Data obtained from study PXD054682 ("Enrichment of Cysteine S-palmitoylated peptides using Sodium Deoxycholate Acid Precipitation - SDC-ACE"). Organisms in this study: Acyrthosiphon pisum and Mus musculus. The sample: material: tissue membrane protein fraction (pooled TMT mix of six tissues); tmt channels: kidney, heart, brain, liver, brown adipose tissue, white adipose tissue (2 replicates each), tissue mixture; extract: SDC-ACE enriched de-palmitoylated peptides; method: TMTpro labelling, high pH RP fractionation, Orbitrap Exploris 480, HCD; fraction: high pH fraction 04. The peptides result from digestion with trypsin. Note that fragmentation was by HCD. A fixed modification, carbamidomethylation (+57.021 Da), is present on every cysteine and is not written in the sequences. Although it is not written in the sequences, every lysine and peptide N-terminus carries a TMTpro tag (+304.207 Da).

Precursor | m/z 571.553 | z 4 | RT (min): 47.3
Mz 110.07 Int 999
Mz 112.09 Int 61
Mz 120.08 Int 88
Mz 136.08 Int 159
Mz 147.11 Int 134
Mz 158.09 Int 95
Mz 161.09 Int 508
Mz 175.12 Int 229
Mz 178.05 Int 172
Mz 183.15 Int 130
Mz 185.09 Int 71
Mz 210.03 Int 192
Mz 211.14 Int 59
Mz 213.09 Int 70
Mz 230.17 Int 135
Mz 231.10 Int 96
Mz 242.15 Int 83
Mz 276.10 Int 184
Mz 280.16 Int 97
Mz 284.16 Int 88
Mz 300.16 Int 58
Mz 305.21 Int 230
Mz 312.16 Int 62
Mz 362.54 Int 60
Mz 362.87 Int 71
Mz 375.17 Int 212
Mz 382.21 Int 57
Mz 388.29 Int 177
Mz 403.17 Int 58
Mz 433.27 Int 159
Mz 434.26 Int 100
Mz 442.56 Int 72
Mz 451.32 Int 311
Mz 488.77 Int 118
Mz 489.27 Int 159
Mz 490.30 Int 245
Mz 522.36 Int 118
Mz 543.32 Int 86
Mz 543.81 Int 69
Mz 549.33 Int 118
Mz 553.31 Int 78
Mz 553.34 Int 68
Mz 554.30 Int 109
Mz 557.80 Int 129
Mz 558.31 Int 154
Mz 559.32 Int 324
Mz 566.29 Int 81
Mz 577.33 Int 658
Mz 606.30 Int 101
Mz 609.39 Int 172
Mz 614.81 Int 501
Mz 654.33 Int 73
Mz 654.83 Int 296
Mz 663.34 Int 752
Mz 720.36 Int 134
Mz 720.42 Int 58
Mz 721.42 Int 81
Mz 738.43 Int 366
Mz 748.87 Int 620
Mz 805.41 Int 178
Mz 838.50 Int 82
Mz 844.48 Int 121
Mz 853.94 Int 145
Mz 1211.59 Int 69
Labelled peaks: y1+ at 175.12, y10++ at 566.29, y11++ at 614.81, y12++ at 663.34, y12+++ at 442.56, y13++ at 720.36, y14++ at 748.87, y15++ at 805.41, y16++ at 853.94, b1+ at 433.27, b2+ at 490.30, b3+ at 577.33, b6+ at 844.48, y1-NH3+ at 158.09, y11-NH3+ at 1211.59, y11-NH3++ at 606.30, y12-H2O++ at 654.33, y12-NH3++ at 654.83, b3-H2O+ at 559.32, a3+ at 549.33, internal-PL-CO at 183.15, internal-SP at 185.09, internal-PL at 211.14, internal-PLGN at 382.21, immonium H at 110.07, immonium R-NH3 at 112.09, immonium F at 120.08, cleaved tag at 305.21
Sequence: QGSPLGNPPGHREFVSSGR
Probability correct: 0.99
Mods: only the fixed ones
Monoisotopic mass: 2282.1841 Da
Share of listed intensity explained: 58%
Source protein: Complement C1r subcomponent-like protein (C1rl, Q3UZ09)
Location: 118-136